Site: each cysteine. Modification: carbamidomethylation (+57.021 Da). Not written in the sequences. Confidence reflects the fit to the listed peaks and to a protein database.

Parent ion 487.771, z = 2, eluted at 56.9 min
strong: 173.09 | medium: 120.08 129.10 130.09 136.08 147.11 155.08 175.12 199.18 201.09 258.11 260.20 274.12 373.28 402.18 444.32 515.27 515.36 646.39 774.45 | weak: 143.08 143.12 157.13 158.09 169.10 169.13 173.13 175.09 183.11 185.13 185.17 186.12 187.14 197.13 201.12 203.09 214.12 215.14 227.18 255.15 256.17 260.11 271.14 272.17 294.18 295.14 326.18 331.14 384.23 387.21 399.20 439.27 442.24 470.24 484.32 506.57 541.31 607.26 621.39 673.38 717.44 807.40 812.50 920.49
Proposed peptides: {"AEGAMAALLK": 0.99}
Mods: none; Molecular formula: C42H75N11O13S; Monoisotopic mass: 973.5267 Da; Matched intensity: 57%
Fragment assignments: 129.10 = y1-H2O; 130.09 = y1-NH3; 143.08 = internal AA; 147.11 = y1; 157.13 = internal AL-CO; 173.09 = a2; 175.09 = internal AM-CO; 185.13 = internal AL; 199.18 = internal LL-CO; 201.09 = b2; 203.09 = internal AM; 227.18 = internal LL; 256.17 = internal AAL; 258.11 = b3; 260.11 = internal GAM; 260.20 = y2; 274.12 = internal AMA; 331.14 = internal GAMA; 373.28 = y3; 387.21 = internal MAAL; 444.32 = y4; 515.36 = y5; 646.39 = y6; 717.44 = y7; 774.45 = y8

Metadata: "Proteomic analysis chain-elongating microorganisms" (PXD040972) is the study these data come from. Recorded for this sample: organism: Clostridium kluyveri-dominated enrichment culture; material: cell pellet; medium: mineral medium. The protease here was trypsin. The mass spectrometer used was Q Exactive, with HCD as the fragmentation method.